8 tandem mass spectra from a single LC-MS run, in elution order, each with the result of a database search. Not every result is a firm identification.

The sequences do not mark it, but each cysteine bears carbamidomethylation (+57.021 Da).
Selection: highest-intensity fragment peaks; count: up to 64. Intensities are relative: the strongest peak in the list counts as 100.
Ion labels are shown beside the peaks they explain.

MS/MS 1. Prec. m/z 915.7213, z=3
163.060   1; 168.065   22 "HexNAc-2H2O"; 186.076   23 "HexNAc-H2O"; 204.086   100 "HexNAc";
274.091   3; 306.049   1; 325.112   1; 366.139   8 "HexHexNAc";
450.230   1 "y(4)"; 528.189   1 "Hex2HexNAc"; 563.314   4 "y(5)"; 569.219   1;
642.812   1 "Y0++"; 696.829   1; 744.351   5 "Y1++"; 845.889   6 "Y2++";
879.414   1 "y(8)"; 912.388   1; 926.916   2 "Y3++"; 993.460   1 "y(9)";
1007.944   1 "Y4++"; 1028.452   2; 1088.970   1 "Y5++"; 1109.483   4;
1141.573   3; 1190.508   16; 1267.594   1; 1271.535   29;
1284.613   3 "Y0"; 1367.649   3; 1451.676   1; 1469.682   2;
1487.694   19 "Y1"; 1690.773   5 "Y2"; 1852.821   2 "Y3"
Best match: YKN(HexNAc4Hex4)NSDISSTR
Certainty: strong
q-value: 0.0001; Stretches of unproven order: Y1-K2, N4-D6, S8-R11

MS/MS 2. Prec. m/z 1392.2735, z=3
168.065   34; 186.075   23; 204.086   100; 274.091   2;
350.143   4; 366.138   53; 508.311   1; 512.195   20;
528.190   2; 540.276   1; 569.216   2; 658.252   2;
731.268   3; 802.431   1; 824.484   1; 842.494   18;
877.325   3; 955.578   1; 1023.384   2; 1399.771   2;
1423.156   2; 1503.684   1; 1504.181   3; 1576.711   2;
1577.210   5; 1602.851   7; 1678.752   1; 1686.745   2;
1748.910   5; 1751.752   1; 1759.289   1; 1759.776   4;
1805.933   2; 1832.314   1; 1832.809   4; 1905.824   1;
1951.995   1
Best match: no peptide assigned

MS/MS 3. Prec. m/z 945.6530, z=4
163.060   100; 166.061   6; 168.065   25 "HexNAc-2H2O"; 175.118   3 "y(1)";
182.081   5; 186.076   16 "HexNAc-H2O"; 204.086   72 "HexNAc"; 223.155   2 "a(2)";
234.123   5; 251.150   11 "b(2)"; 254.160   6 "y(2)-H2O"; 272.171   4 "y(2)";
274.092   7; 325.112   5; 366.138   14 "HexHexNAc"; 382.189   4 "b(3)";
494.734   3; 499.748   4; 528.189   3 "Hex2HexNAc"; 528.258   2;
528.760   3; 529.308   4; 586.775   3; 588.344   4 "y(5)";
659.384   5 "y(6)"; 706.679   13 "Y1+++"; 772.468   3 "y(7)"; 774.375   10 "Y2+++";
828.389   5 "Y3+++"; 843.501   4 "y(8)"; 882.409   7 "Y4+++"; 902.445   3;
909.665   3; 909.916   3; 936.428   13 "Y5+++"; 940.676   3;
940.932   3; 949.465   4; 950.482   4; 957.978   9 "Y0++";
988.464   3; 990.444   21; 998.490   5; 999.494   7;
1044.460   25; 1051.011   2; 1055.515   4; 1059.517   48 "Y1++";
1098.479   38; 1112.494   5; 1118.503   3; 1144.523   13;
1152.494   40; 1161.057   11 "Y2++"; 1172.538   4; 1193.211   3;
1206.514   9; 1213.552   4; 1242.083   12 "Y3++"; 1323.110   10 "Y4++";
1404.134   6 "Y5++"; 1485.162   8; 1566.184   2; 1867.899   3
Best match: IHMDCSN(HexNAc2Hex9)LTALATSKPR
Certainty: strong
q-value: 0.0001; Stretches of unproven order: I1-H2, D4-T9, T13-K15

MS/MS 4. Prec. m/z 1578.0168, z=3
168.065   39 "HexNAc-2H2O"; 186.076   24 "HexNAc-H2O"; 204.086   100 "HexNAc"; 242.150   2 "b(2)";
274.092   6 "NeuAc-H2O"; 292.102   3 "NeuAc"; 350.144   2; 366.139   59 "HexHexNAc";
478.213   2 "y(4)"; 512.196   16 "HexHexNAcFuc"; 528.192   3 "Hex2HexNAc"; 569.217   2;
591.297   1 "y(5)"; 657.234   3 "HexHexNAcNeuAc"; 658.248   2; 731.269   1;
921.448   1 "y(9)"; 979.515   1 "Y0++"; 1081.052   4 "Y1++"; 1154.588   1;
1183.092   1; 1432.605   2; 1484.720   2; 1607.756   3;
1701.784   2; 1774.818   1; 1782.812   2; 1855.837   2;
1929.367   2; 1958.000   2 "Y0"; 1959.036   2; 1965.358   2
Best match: LQLQALQQNGSSVLSEDK carrying about 2774 Da of N-glycan of unsettled composition
Certainty: strong

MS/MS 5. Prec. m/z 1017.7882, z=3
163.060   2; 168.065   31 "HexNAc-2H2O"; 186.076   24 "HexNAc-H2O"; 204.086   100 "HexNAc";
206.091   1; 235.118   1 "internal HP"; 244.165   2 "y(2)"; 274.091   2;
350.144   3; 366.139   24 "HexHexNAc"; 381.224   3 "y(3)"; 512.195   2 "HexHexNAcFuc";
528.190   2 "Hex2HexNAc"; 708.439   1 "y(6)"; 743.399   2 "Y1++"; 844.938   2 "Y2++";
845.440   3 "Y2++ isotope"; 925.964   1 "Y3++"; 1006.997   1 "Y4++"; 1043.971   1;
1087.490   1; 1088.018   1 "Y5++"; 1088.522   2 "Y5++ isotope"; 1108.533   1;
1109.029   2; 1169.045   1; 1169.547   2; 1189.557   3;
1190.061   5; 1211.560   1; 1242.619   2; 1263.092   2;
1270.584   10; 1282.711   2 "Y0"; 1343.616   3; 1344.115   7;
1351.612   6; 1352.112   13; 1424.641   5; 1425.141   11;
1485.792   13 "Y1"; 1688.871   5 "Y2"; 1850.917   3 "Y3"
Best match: AEFN(HexNAc4Hex5Fuc1)ITLIHPK
Certainty: strong
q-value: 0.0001; Stretches of unproven order: A1-I5, T6-I8, P10-K11

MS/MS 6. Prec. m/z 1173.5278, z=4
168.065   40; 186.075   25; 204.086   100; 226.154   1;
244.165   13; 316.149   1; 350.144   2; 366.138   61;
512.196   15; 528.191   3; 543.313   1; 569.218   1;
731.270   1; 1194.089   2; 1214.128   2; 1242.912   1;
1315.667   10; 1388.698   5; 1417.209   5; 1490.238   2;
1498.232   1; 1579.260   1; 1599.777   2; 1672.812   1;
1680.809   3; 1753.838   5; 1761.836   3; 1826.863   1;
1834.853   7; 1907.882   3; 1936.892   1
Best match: none found

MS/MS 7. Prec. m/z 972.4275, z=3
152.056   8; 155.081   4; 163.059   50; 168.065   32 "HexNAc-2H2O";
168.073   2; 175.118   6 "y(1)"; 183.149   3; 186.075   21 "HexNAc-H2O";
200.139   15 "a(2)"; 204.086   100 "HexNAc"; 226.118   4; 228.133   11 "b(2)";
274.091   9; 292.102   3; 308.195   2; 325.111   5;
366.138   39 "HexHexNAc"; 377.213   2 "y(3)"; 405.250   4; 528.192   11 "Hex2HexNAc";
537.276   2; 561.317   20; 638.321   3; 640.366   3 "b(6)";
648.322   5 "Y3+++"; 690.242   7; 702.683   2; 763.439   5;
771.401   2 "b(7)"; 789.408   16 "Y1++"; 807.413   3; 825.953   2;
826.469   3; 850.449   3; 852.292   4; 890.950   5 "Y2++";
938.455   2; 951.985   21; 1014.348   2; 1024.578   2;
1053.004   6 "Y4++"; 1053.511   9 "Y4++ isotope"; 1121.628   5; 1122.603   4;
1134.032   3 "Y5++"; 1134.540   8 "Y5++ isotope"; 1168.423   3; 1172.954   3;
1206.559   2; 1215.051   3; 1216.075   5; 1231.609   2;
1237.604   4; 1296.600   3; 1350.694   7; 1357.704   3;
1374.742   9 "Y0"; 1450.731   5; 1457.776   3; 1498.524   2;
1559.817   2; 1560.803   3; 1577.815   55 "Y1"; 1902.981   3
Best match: NILDALMLNTTR with an N-glycan of about 1541 Da, composition not settled
Certainty: strong

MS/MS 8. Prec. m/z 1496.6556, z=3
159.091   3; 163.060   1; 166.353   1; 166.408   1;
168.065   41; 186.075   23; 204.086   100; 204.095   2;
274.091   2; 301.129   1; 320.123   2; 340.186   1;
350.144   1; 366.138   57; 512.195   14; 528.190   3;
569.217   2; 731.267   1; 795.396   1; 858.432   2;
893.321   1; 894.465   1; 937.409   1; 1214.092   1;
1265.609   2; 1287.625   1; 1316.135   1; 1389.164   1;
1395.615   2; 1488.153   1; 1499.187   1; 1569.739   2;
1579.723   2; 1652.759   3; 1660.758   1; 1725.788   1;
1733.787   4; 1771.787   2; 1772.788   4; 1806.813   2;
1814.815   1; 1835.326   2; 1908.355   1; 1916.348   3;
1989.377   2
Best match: none found

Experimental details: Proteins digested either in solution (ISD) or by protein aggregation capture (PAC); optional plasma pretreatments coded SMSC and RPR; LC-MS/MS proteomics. The enzyme used for digestion was trypsin. Fragmentation: HCD.